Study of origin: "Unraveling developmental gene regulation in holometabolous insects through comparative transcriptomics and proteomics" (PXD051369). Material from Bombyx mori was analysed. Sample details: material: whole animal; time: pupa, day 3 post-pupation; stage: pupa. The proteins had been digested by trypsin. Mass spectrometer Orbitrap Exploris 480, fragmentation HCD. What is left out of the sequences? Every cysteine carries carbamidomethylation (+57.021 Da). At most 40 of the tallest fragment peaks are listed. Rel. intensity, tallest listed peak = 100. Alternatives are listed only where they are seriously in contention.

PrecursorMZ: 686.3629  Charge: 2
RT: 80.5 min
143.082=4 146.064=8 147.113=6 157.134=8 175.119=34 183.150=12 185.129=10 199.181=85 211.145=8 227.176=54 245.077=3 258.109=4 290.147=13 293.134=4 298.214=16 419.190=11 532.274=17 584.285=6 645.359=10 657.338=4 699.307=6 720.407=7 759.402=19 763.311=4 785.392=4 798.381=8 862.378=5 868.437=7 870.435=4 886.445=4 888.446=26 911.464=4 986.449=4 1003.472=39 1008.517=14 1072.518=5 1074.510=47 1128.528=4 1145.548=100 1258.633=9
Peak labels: y1 +R 175.119 | y2 +D 290.147 | y3 +E 419.190 | y4 +L 532.274 | y5 +L 645.359 | y6 +N 759.402 | y7 +E 888.446 | y8 +D 1003.472 | y9 +A 1074.510 | y10 +A 1145.548 | y11 +L 1258.633 | b2 +LL 227.176 | b3 +A 298.214 | y7-H2O 870.435 | y8-NH3 986.449 | y10-NH3 1128.528 | a2 199.181 | int. AA 143.082 | int. LA-CO 157.134 | int. LA 185.129 | int. DE 245.077 | int. AAD 258.109
What it could be:
* LLAADENLLEDR (confidence 0.99)
Mods: none
Theoretical neutral mass: 1370.7042 Da
Backbone bonds with an ion: 11 of 11
Neutral mass: 1370.711 Da